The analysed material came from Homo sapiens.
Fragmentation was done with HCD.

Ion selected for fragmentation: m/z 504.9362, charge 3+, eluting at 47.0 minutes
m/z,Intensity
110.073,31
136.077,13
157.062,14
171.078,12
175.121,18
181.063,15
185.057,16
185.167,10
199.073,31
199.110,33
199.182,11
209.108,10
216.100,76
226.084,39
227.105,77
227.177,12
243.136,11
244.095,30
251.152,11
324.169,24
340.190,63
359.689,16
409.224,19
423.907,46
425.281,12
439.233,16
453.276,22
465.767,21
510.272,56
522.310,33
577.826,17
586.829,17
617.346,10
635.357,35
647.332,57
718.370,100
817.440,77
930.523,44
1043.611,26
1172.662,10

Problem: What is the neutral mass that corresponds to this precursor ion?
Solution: 1511.787 Da, the result of (m/z minus 1.00728) times 3.

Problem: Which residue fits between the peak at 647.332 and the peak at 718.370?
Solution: The match is alanine (A): gap 71.038, residue mass 71.037.

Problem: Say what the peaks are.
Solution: 175.121: y(1), 439.233: y(3), 510.272: y(4), 647.332: y(5), 324.169: y(5)^2, 718.370: y(6), 359.689: y(6)^2, 817.440: y(7), 409.224: y(7)^2, 930.523: y(8), 465.767: y(8)^2, 1043.611: y(9), 522.310: y(9)^2, 1172.662: y(10), 586.829: y(10)^2, 635.357: y(11)^2, 423.907: y(11)^3, 244.095: b(2), 577.826: y(10)-H2O^2, 226.084: b(2)-H2O, 216.100: a(2), 199.110: int. EP-CO, 199.182: int. LL-CO, 227.105: int. EP, 227.177: int. LL, 243.136: int. EL, 340.190: int. PEL, 453.276: int. PELL, 110.073: immonium H, 136.077: immonium Y

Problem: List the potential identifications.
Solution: NEPELLVAHAYTR (99%)